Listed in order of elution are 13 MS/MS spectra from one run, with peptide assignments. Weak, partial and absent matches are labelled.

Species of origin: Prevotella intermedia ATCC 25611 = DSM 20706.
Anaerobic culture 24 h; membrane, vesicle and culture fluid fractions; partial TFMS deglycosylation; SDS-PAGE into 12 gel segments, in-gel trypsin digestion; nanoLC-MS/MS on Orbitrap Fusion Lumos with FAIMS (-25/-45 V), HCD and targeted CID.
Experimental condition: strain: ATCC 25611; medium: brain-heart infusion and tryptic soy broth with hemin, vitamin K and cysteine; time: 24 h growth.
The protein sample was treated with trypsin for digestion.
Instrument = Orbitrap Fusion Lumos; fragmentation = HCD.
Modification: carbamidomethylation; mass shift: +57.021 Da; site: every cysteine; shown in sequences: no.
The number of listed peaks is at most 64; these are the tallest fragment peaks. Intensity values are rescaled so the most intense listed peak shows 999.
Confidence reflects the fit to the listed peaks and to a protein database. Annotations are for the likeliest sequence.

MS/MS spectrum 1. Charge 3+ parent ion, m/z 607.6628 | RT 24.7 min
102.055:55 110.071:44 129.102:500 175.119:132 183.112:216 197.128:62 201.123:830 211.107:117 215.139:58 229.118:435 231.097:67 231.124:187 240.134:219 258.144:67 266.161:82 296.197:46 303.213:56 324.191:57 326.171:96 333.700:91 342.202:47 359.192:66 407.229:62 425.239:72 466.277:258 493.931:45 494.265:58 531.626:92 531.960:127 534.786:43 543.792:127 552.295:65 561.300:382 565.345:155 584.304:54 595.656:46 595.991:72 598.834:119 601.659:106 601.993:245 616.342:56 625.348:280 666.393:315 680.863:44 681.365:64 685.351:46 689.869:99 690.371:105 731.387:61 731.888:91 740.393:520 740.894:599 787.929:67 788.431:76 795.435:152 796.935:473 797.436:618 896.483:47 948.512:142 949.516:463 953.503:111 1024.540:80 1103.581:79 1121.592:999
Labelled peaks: 102.055 [a1], 175.119 [y1], 197.128 [int. IT-H2O], 201.123 [a2], 211.107 [b2-H2O], 215.139 [int. IT], 229.118 [b2], 231.097 [int. TE], 240.134 [int. EK-H2O], 258.144 [int. EK], 303.213 [y2], 324.191 [b3-H2O], 333.700 [y5++], 342.202 [b3], 359.192 [int. TEK], 425.239 [b4-H2O], 466.277 [y3], 493.931 [y13+++], 494.265 [y13+++ isotope], 531.626 [y14+++], 531.960 [y14+++ isotope], 552.295 [y10-H2O++], 561.300 [y10++], 565.345 [y4], 601.659 [p-H2O+++], 616.342 [y11-H2O++], 625.348 [y11++], 666.393 [y5], 680.863 [y12-H2O++], 681.365 [y12-H2O++ isotope], 689.869 [y12++], 690.371 [y12++ isotope], 731.387 [y13-H2O++], 731.888 [y13-H2O++ isotope], 740.393 [y13++], 740.894 [y13++ isotope], 787.929 [y14-H2O++], 788.431 [y14-H2O++ isotope], 795.435 [y6], 796.935 [y14++], 797.436 [b7], 896.483 [y7], 953.503 [y8], 1024.540 [y9], 1103.581 [y10-H2O], 1121.592 [y10]
Proposed peptides:
1. EVITEKPAGTETVYKR, 99%
PTMs: none
Backbone bonds with an ion: 14 of 15

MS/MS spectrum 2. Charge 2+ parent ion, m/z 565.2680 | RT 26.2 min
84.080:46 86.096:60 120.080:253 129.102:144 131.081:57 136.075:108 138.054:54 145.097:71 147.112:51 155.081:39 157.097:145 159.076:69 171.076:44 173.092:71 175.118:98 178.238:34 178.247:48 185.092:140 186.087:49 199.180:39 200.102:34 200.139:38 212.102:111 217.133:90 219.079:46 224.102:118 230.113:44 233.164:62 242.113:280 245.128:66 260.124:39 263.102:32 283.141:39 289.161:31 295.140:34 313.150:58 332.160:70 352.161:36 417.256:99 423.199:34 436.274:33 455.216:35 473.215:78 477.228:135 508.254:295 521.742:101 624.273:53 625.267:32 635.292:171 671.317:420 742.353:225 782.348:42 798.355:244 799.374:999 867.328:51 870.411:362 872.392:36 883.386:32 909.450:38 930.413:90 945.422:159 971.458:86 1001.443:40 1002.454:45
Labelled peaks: 86.096 [L/I immonium], 131.081 [a2], 136.075 [Y immonium], 145.097 [int. TA-CO], 155.081 [int. TA-H2O], 159.076 [b2], 173.092 [int. TA], 175.118 [y1], 200.102 [int. AGA], 212.102 [int. TAG-H2O], 230.113 [int. TAG], 242.113 [b3-H2O], 260.124 [b3], 313.150 [b4-H2O], 477.228 [y9-H2O++], 508.254 [y4], 671.317 [y5], 742.353 [y6], 782.348 [y7-NH3], 799.374 [y7], 870.411 [y8], 971.458 [y9]
Proposed peptides:
1. ASTAGAYGM(diox)LR, 90%
PTMs: dioxidation on M9
Backbone bonds with an ion: 7 of 10

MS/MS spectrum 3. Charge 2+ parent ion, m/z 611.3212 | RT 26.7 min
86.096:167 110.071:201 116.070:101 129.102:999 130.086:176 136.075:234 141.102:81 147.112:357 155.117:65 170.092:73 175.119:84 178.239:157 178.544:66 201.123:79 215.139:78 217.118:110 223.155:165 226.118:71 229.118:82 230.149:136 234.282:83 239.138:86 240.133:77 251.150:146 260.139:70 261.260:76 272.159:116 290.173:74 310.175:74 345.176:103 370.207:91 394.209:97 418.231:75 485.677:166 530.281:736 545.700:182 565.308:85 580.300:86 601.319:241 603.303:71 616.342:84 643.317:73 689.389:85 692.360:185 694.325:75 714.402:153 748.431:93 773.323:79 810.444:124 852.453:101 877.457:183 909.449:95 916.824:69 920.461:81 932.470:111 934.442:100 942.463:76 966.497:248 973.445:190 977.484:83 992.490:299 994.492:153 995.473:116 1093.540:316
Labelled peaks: 86.096 [L/I immonium], 129.102 [y1-H2O], 130.086 [y1-NH3], 136.075 [Y immonium], 147.112 [y1], 230.149 [b2], 272.159 [y2-H2O], 290.173 [y2], 345.176 [b3], 530.281 [y4], 601.319 [y5], 692.360 [b6], 714.402 [y6], 877.457 [y7], 932.470 [b8], 992.490 [y8], 1093.540 [y9]
Proposed peptides:
1. KTDYIAPE(me)E(me)K, 90%
PTMs: methylation on E8 and methylation on E9
Backbone bonds with an ion: 8 of 9

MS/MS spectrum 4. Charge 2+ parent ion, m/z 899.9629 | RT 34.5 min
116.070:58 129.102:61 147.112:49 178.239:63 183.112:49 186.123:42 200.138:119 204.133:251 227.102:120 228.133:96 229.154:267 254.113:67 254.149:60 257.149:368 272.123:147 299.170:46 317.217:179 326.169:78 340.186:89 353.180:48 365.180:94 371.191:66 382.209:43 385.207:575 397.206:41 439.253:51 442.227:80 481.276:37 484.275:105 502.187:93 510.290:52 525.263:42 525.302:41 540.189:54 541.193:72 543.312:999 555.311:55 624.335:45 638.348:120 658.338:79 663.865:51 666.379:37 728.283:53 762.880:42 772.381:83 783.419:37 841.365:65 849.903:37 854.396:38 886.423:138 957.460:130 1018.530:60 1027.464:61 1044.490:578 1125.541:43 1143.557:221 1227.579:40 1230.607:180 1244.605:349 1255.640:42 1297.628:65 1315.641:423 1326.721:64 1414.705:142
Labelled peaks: 129.102 [y1-H2O], 147.112 [y1], 186.123 [y2-H2O], 200.138 [int. QV-CO], 204.133 [y2], 227.102 [int. PE], 228.133 [int. QV], 229.154 [a2], 254.113 [int. E(me)Q-H2O], 257.149 [b2], 272.123 [int. E(me)Q], 299.170 [int. QVA], 317.217 [y3], 340.186 [int. PEI], 353.180 [int. E(me)QV-H2O], 371.191 [int. E(me)QV], 385.207 [b3], 397.206 [int. PEIG], 442.227 [int. E(me)QVA], 484.275 [b4], 525.302 [y5-H2O], 543.312 [y5], 555.311 [b5], 638.348 [b6-H2O], 658.338 [y6], 762.880 [y15-H2O++], 772.381 [y7], 886.423 [y8], 957.460 [y9], 1027.464 [y10-NH3], 1044.490 [y10], 1125.541 [y11-H2O], 1143.557 [y11], 1227.579 [y12-NH3], 1244.605 [y12], 1297.628 [y13-H2O], 1315.641 [y13], 1414.705 [y14]
Proposed peptides:
1. IE(me)QVATVSANNDPEIGK, 90%
PTMs: methylation on E2
Backbone bonds with an ion: 14 of 16

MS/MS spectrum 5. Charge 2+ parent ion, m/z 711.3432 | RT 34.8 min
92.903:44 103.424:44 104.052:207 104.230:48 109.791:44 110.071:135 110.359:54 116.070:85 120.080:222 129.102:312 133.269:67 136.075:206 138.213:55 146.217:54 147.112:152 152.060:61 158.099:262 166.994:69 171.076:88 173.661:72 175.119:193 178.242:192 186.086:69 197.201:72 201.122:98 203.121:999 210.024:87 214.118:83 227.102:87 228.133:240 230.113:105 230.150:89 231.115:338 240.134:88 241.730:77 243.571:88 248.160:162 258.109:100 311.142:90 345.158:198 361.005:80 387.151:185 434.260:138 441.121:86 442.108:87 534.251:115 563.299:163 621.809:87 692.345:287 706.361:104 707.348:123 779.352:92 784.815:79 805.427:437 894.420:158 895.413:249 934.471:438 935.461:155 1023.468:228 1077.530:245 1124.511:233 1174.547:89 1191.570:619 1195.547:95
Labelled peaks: 104.052 [M immonium], 129.102 [y1-H2O], 147.112 [y1], 201.122 [int. VT], 203.121 [a2], 214.118 [int. VN], 230.113 [int. NE(me)-CO], 230.150 [y2-H2O], 231.115 [b2], 248.160 [y2], 258.109 [int. NE(me)], 345.158 [b3], 387.151 [int. NE(me)E], 434.260 [y4], 563.299 [y5], 692.345 [y6], 805.427 [y7], 934.471 [y8], 1077.530 [y9], 1191.570 [y10]
Proposed peptides:
1. MVNE(me)ELEESVTK, 90%
PTMs: methylation on E4
Backbone bonds with an ion: 9 of 11

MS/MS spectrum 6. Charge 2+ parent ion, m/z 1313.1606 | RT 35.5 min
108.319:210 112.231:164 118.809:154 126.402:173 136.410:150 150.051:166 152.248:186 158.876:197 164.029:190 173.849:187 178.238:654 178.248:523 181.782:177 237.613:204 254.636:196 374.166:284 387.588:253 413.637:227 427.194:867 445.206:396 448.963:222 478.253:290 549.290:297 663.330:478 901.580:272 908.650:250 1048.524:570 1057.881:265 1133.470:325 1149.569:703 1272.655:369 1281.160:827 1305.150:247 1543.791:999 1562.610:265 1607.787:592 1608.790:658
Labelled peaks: 374.166 [b4], 427.194 [b5-H2O], 445.206 [b5], 478.253 [y4], 549.290 [y5], 663.330 [y6], 1048.524 [y11], 1149.569 [y12], 1281.160 [p-CH4SO++], 1543.791 [y16-CH4SO], 1607.787 [y16], 1608.790 [y16 isotope]
Proposed peptides:
1. GTNTAIGFQKPM(ox)TITGGGTLNAE(me)STK, 35%

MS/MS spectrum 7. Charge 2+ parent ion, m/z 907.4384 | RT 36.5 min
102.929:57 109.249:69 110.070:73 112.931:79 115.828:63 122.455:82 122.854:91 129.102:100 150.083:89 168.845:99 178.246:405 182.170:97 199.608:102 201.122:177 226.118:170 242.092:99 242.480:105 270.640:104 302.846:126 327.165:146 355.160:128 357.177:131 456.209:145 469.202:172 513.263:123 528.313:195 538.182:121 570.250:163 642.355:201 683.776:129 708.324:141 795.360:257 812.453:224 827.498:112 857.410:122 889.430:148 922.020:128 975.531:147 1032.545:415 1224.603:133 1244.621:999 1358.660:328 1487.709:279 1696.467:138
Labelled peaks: 226.118 [int. PQ], 327.165 [b3], 355.160 [int. PQE], 456.209 [b4], 469.202 [int. PQEN], 528.313 [y4], 570.250 [b5], 642.355 [y5], 812.453 [y7], 975.531 [y8], 1032.545 [y9], 1244.621 [y11], 1358.660 [y12], 1487.709 [y13]
Proposed peptides:
1. TPQENPDGYAVNPIE(me)R, 85%
PTMs: methylation on E15
Backbone bonds with an ion: 8 of 15

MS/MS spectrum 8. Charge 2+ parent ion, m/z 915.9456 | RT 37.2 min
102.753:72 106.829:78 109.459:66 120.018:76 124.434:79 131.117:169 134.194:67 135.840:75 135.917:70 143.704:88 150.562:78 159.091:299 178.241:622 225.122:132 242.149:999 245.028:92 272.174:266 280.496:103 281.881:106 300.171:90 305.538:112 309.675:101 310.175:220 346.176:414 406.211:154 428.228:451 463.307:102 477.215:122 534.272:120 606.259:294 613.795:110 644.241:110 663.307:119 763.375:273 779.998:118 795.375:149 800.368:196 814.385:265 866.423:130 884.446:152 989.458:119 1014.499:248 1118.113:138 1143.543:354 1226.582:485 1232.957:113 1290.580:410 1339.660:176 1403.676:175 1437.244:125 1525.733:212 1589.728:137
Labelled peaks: 159.091 [W immonium], 225.122 [b2-NH3], 242.149 [b2], 272.174 [int. WI-CO], 300.171 [int. WI], 406.211 [y3], 428.228 [b3], 534.272 [y4], 763.375 [y12-CH4SO++], 795.375 [y12++], 800.368 [b6-NH3], 814.385 [y6], 1014.499 [y8], 1143.543 [y9], 1226.582 [y10-CH4SO], 1290.580 [y10], 1339.660 [y11-CH4SO], 1525.733 [y12-CH4SO], 1589.728 [y12]
Proposed peptides:
1. LQWIM(ox)ESIHE(me)QCVK, 50%
2. LQWIM(ox)E(me)SIHEQCVK, 10%

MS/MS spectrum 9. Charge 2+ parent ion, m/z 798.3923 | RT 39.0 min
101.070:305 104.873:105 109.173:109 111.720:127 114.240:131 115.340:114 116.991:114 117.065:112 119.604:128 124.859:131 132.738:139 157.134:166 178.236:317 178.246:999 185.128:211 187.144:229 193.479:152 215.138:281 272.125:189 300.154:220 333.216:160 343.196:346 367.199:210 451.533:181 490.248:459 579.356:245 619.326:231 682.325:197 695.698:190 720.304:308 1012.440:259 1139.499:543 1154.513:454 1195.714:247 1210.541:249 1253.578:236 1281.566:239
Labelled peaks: 101.070 [Q immonium], 187.144 [a2], 215.138 [b2], 343.196 [b3], 490.248 [y4], 682.325 [y12-H2O++], 720.304 [y6], 1154.513 [y10], 1253.578 [y11]
Proposed peptides:
1. TLQVGYTIDDAE(me)EK, 20%
2. TLQVGYTIDDAEE(me)K, 20%

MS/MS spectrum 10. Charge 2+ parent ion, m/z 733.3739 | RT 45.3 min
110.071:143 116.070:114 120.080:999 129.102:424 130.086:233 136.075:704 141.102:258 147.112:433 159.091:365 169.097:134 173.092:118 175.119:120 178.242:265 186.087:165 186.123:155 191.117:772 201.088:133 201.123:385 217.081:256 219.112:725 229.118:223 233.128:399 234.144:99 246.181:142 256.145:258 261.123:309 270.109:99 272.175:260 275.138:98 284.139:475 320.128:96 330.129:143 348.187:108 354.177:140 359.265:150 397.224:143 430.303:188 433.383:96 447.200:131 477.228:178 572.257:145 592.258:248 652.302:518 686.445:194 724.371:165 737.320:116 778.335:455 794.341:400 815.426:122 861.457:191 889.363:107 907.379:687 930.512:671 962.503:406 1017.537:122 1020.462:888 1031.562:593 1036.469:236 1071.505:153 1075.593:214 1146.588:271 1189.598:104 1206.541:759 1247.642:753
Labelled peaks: 120.080 [F immonium], 129.102 [y1-H2O], 130.086 [y1-NH3], 147.112 [y1], 191.117 [a2], 219.112 [b2], 246.181 [y2], 359.265 [y3], 430.303 [y4], 686.445 [y6], 724.371 [p-H2O++], 930.512 [y8], 1031.562 [y9], 1146.588 [y10], 1247.642 [y11]
Proposed peptides:
1. FATDTDEE(me)LALVK, 80%

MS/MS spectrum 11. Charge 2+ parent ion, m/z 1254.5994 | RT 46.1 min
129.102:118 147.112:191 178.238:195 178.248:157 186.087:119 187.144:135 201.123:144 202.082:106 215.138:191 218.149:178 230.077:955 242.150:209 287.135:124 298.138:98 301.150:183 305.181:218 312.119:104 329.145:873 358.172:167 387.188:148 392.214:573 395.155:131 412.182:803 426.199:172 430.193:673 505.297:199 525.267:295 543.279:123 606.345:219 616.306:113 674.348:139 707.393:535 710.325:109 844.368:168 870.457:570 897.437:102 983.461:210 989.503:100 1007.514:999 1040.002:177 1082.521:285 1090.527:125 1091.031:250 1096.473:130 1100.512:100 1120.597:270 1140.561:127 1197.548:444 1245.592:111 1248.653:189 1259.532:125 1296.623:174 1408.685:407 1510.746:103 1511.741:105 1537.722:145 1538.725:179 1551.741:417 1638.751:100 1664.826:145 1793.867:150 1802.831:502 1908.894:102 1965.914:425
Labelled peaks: 129.102 [y1-H2O], 147.112 [y1], 187.144 [int. TL-CO], 201.123 [y2-NH3], 202.082 [a2], 215.138 [int. TL], 218.149 [y2], 230.077 [b2], 242.150 [int. QI], 301.150 [a3], 305.181 [y3], 312.119 [b3-NH3], 329.145 [b3], 387.188 [int. TLGD], 392.214 [y4], 412.182 [b4-H2O], 430.193 [b4], 505.297 [y5], 525.267 [b5-H2O], 543.279 [b5], 606.345 [y6], 707.393 [y7], 844.368 [b8], 870.457 [y8], 897.437 [y15++], 983.461 [y17++], 989.503 [y9-H2O], 1007.514 [y9], 1040.002 [y18++], 1090.527 [y19++], 1091.031 [y19++ isotope], 1100.512 [b10], 1120.597 [y10], 1245.592 [p-H2O++], 1248.653 [y11], 1408.685 [y12], 1551.741 [y13], 1638.751 [b14], 1664.826 [y14], 1793.867 [y15], 1908.894 [y16], 1965.914 [y17]
Proposed peptides:
1. NDVTLGDEIE(me)CQIHYTTISSAK, 90%
PTMs: methylation on E10
Backbone bonds with an ion: 20 of 21

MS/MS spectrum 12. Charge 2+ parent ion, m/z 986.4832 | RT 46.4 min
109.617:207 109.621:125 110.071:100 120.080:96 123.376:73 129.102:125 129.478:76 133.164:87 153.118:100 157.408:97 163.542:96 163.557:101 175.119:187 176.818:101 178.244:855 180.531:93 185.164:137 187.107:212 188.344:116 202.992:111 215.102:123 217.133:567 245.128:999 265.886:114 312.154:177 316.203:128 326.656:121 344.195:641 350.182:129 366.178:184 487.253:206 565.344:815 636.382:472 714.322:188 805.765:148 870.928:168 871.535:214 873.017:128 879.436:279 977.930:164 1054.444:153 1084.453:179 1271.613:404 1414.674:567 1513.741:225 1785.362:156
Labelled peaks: 110.071 [H immonium], 120.080 [F immonium], 129.102 [y1-H2O], 187.107 [a2], 215.102 [b2], 312.154 [b3], 344.195 [int. VPF], 487.253 [int. PFVE(me)], 565.344 [y5], 636.382 [y6], 870.928 [y15-NH3++], 879.436 [y15++], 1271.613 [y11], 1414.674 [y12], 1513.741 [y13]
Proposed peptides:
1. DVPFVE(me)NDQFMAPHIAK, 40%

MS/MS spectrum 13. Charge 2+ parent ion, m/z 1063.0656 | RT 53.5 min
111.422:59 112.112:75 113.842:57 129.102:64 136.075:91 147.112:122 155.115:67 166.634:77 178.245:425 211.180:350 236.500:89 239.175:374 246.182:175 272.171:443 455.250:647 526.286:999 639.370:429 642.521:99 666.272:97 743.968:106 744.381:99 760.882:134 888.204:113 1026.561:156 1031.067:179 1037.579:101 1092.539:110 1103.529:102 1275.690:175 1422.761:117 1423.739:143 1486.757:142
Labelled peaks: 129.102 [y1-H2O], 136.075 [Y immonium], 147.112 [y1], 211.180 [a2], 239.175 [b2], 246.182 [y2], 455.250 [b4], 526.286 [b5], 639.370 [b6], 760.882 [b13++], 1031.067 [p-CH4SO++], 1275.690 [y11-CH4SO], 1422.761 [y12-CH4SO], 1486.757 [y12]
Proposed peptides:
1. (+26)-VLTDALFAEKYDQM(ox)VIVK, 40%